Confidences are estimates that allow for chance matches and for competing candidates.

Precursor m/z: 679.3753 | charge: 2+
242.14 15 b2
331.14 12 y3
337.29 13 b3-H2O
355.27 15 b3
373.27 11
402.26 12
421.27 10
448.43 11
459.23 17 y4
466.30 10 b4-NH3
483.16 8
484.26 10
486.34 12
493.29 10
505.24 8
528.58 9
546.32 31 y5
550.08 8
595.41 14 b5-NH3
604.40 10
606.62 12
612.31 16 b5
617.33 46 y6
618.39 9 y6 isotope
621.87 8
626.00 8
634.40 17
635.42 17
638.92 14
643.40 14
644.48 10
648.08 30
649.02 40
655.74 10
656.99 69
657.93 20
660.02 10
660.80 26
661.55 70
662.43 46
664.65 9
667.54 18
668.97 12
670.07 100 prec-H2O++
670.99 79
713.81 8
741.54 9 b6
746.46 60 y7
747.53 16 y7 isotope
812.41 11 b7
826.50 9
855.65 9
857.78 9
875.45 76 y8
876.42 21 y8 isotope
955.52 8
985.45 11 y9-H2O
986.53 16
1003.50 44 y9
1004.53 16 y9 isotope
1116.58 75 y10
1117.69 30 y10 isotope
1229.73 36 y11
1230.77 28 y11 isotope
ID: KLLQEEASQGVR
Confidence: 99%
Formula: C57H100N18O20; Monoisotopic mass: 1356.7361 Da; Mass error: -0.1 ppm; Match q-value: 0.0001; From protein: Archaic Translocase of outer membrane 14 kDa subunit (Tb11.02.3310, Q385K8); Protein positions: 87-98; Precursor neutral mass: 1356.736 Da; Residues the ladder does not order: G10-R12

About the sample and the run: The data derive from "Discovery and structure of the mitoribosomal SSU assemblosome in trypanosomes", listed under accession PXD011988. Taxonomy: Trypanosoma brucei brucei TREU927. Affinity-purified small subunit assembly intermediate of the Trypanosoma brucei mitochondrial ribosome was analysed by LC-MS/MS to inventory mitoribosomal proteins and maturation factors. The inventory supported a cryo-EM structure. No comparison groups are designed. The digesting enzyme was trypsin. The experiment used LTQ Orbitrap Elite as its mass spectrometer. Low-resolution MS/MS; allow 0.5 m/z on fragment masses.